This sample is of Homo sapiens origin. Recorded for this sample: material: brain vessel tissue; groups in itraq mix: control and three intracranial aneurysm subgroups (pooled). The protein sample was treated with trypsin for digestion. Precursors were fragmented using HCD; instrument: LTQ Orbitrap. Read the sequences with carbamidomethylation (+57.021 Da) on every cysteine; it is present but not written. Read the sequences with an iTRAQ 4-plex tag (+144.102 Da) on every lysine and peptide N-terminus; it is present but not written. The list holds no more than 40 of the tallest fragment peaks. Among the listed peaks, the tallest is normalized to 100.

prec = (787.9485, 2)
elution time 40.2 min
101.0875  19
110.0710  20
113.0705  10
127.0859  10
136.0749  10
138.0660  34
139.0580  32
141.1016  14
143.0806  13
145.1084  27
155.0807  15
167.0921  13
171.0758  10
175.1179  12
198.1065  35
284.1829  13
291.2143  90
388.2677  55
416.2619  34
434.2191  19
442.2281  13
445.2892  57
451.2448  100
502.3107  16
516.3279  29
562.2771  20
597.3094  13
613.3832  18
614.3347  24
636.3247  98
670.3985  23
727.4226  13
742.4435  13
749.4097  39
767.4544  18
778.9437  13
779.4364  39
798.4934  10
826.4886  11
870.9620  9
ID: RPSEIVIGQCK
Match confidence: 0.99
Chemical formula: C62[13C]6H119N19[15N]2O19S | Explained intensity: 49% | Cleavages seen: 6 of 10 | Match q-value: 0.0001 | Organism: Homo sapiens | Precursor neutral mass: 1573.882 Da
Marked peaks: 291.2143 (y(1)); 451.2448 (y(2)); 636.3247 (y(4)); 749.4097 (y(5)); 614.3347 (b(4)); 727.4226 (b(5)); 826.4886 (b(6)); 434.2191 (y(2)-NH3); 562.2771 (y(3)-NH3); 597.3094 (b(4)-NH3); 798.4934 (a(6)); 778.9437 (p-H2O^2); 779.4364 (p-NH3^2); 145.1084 (tag ion)